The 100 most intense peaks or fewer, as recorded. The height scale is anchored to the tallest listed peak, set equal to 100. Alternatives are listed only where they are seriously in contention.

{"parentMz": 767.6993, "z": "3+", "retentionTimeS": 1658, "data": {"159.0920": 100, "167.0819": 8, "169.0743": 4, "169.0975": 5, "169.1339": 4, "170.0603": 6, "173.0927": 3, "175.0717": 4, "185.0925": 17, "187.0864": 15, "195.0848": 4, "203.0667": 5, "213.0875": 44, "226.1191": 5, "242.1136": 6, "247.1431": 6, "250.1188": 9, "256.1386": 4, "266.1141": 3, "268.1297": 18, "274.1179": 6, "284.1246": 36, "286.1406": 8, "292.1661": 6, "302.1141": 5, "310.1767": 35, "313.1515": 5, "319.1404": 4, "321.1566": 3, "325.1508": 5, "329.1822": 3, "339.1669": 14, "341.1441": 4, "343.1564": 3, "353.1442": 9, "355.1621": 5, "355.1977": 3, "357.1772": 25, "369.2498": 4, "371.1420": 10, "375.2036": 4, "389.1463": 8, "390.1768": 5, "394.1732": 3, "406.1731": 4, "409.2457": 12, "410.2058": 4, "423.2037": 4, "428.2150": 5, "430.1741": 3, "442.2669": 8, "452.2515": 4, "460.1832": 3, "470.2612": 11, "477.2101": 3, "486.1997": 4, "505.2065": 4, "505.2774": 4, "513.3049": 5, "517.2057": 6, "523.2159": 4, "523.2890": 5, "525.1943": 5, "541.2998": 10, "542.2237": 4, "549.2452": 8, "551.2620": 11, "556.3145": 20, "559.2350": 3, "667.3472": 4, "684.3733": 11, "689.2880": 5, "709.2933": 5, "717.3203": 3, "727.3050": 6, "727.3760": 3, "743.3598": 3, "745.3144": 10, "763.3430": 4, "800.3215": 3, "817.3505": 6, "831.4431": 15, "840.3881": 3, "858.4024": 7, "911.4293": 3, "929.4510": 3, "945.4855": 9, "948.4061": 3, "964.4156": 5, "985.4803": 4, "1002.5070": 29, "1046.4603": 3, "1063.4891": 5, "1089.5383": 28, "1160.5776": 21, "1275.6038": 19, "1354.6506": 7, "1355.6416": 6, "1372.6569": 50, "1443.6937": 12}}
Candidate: SDWPSTAIAPDASGNFQFVYK
Chance of being right: 99%
Calculated mass: 2300.0750 Da
Precursor error: +0.5 ppm
Bond coverage: 16 of 20
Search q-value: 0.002
Source protein: Chitin-binding protein CbpD (cbpD, Q9I589)
Protein positions: 104-124
Taxon: Pseudomonas aeruginosa
Observed mass: 2300.076 Da
Order taken from the database: S1-D2, S5-A7, Y20-K21
Interpreted peaks: 159.0920 is immonium W | 167.0819 is internal-PS-H2O | 169.0975 is internal-AP | 173.0927 is internal-TA | 175.0717 is a(2) | 185.0925 is internal-PS | 203.0667 is b(2) | 213.0875 is internal-PD | 247.1431 is internal-FV | 268.1297 is internal-PST-H2O | 274.1179 is internal-DW-CO | 284.1246 is internal-APD | 286.1406 is internal-PST | 292.1661 is y(2)-H2O | 302.1141 is internal-DW | 310.1767 is y(2) | 319.1404 is internal-GNF | 355.1621 is internal-APDA | 357.1772 is internal-PSTA | 375.2036 is internal-QFV | 389.1463 is b(3) | 390.1768 is internal-NFQ | 406.1731 is internal-SGNF | 409.2457 is y(3) | 410.2058 is internal-FVY | 423.2037 is internal-FQF | 470.2612 is internal-PSTAI | 486.1997 is b(4) | 541.2998 is internal-PSTAIA | 542.2237 is internal-PDASGN | 556.3145 is y(4) | 667.3472 is y(5)-NH3 | 684.3733 is y(5) | 717.3203 is a(7) | 727.3050 is b(7)-H2O | 745.3144 is b(7) | 831.4431 is y(6) | 840.3881 is b(8)-H2O | 858.4024 is b(8) | 911.4293 is b(9)-H2O | 945.4855 is y(7) | 985.4803 is y(8)-NH3 | 1002.5070 is y(8) | 1089.5383 is y(9) | 1160.5776 is y(10) | 1275.6038 is y(11) | 1354.6506 is y(12)-H2O | 1372.6569 is y(12) | 1443.6937 is y(13)

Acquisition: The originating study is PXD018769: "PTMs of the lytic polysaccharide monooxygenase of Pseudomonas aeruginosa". Sample origin: Pseudomonas aeruginosa. Post-translational modifications of the lytic polysaccharide monooxygenase CbpD from Pseudomonas aeruginosa were characterised by mass spectrometry. The purified protein was digested with trypsin or chymotrypsin. Sample details: material: purified CbpD protein. Digestion of the proteins employed trypsin. The experiment used Q Exactive as its mass spectrometer.